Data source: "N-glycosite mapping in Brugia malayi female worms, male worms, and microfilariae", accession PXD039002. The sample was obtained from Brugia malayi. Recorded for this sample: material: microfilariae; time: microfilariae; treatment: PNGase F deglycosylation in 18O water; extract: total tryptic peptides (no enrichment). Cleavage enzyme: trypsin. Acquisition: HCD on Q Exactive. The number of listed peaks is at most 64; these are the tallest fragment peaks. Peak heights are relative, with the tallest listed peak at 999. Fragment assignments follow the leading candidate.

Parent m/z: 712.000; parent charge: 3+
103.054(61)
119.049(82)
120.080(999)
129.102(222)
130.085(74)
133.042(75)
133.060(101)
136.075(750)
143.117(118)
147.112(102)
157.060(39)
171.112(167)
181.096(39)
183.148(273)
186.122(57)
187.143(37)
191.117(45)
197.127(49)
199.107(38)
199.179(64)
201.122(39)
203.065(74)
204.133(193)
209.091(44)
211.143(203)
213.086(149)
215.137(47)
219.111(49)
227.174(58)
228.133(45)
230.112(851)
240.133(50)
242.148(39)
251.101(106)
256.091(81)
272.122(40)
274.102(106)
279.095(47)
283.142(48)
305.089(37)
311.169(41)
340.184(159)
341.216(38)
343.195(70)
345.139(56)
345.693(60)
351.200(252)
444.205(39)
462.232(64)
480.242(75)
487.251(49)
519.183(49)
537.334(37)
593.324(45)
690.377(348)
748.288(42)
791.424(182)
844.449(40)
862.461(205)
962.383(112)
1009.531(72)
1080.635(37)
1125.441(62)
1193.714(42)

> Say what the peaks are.
* 120.080 = Imm-F
* 129.102 = y(1)-H2O
* 130.085 = y(1)-NH3
* 133.042 = Imm-C(cam)
* 136.075 = Imm-Y
* 143.117 = a(2)
* 147.112 = y(1)
* 171.112 = b(2)
* 181.096 = int TP-H2O
* 183.148 = int PL-CO
* 186.122 = y(2)-H2O
* 191.117 = int FA-CO
* 199.107 = int TP
* 203.065 = int SD
* 204.133 = y(2)
* 211.143 = int PL
* 219.111 = int FA
* 240.133 = b(3)-H2O
* 251.101 = int DY-CO
* 256.091 = int ASD-H2O
* 272.122 = int GVD
* 274.102 = int ASD
* 279.095 = int DY
* 305.089 = int C(+57.02)SG
* 340.184 = int PLE
* 345.139 = int ASDA
* 345.693 = y(6) 2+
* 351.200 = y(3)
* 444.205 = b(5)
* 462.232 = y(4)-H2O
* 480.242 = y(4)
* 487.251 = int PLEF
* 593.324 = y(5)
* 690.377 = y(6)
* 748.288 = b(8)
* 791.424 = y(7)
* 844.449 = y(8)-H2O
* 862.461 = y(8)
* 962.383 = b(10)
* 1009.531 = y(9)
* 1125.441 = b(11)

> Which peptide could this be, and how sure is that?
- VASDAC(+57.02)SGVDYFATPLEFGK	firm

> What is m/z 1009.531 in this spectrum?
The signal at m/z 1009.531 is annotated y(9): the last 9 residues (FATPLEFGK), charge 1+.